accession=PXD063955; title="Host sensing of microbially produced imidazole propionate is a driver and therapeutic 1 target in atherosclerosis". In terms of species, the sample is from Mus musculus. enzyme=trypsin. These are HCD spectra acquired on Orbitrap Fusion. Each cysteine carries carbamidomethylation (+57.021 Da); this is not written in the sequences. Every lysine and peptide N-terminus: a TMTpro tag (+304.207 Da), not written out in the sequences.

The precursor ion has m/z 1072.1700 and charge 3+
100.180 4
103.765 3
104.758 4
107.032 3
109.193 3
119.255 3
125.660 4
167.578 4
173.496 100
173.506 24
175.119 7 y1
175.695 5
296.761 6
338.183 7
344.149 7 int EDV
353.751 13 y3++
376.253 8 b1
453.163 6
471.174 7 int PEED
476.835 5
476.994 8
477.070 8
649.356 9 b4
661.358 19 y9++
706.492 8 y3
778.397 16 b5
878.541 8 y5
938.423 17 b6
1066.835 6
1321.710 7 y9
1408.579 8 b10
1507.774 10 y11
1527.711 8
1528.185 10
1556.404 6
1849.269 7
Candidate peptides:
* AGSEECPEEDVEAADQGEEGDVKR [probable, 90%]
Mods: only the fixed ones; Molecular formula: C118[13C]14H210N32[15N]4O54S; Backbone bonds with an ion: 10 of 23; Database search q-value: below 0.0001; From protein: Lysine-specific demethylase 4A (Kdm4a, Q8BW72); Protein positions: 364-387